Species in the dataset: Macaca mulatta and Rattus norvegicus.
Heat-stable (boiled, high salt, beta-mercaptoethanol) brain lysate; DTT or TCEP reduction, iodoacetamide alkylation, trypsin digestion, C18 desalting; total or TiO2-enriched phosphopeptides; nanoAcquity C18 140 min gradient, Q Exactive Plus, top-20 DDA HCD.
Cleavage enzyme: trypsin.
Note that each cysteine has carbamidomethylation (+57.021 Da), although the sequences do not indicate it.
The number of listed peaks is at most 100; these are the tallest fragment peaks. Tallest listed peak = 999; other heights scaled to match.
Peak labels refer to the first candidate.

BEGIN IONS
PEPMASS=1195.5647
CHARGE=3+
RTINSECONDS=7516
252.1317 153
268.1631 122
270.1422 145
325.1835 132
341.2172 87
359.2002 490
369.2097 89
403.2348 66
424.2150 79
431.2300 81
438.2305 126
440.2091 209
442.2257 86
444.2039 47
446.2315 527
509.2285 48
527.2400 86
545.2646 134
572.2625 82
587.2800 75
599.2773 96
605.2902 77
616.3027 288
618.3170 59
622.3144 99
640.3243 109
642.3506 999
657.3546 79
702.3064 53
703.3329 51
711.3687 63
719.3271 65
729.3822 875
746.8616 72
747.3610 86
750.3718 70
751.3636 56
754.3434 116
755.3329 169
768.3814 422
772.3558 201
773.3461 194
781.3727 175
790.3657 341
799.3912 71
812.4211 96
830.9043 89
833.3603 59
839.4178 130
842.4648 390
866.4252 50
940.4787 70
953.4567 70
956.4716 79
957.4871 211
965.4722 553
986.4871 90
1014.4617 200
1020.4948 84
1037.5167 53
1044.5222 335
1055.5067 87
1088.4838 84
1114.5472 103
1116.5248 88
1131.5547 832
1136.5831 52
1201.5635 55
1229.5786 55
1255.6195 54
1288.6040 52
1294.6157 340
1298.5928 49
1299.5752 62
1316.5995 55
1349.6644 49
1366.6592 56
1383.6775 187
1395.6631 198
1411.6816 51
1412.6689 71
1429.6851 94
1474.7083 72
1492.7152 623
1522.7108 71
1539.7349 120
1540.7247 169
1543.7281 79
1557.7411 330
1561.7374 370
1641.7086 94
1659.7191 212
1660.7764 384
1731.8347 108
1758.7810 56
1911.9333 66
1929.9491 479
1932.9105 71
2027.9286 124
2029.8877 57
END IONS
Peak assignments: 359.2002 (y3 +PSR), 446.2315 (y4 +S), 642.3506 (y6 +PV), 729.3822 (y7 +S), 842.4648 (y8 +I), 957.4871 (y9 +D), 1044.5222 (y10 +S), 1131.5547 (y11 +S), 1294.6157 (y12 +Y), 1395.6631 (y13 +T), 1492.7152 (y14 +P), 746.8616 (y14^2), 1659.7191 (y15 +S(ph)), 1758.7810 (y16 +V), 2027.9286 (y19 +PTA), 1014.4617 (y19^2), 442.2257 (b5), 605.2902 (b6 +Y), 719.3271 (b7 +N), 790.3657 (b8 +A), 986.4871 (b10 +PV), 1114.5472 (b11 +Q), 1229.5786 (b12 +D), 1316.5995 (b13 +S), 1429.6851 (b14 +L), 1557.7411 (b15 +Q), 711.3687 (y7-18), 1474.7083 (y14-18), 1561.7374 (y15-98), 1641.7086 (y15-18), 781.3727 (y15-98^2), 830.9043 (y16-98^2), 1731.8347 (y17-98), 866.4252 (y17-98^2), 1929.9491 (y19-98), 965.4722 (y19-98^2), 424.2150 (b5-18), 587.2800 (b6-18), 702.3064 (b7-17), 772.3558 (b8-18), 773.3461 (b8-17), 1298.5928 (b13-18), 1299.5752 (b13-17), 1411.6816 (b14-18), 1412.6689 (b14-17), 1539.7349 (b15-18), 1540.7247 (b15-17), 1288.6040 (a13), 252.1317 (int PTA-18), 268.1631 (int PGL), 270.1422 (int PTA), 325.1835 (int PVQ), 369.2097 (int PTAV), 440.2091 (int PVQD), 444.2039 (int QDSL), 527.2400 (int PVQDS), 545.2646 (int PGLYN), 616.3027 (int PGLYNA), 640.3243 (int PVQDSL), 747.3610 (y14^2 iso1)
Peptide: SSPGLYNAPVQDSLQPTAVS(ph)PTYSSDISPVSPSR [99%]
Calculated mass: 3583.6720 Da
Mass error: +0.1 ppm
Explained intensity: 77%
Bond coverage: 23 of 33
Species: Rattus norvegicus
Measured neutral mass: 3583.672 Da
Order not fixed by the main ion series: S1-L5, P9-V10, P16-A18, P29-V30, P32-R34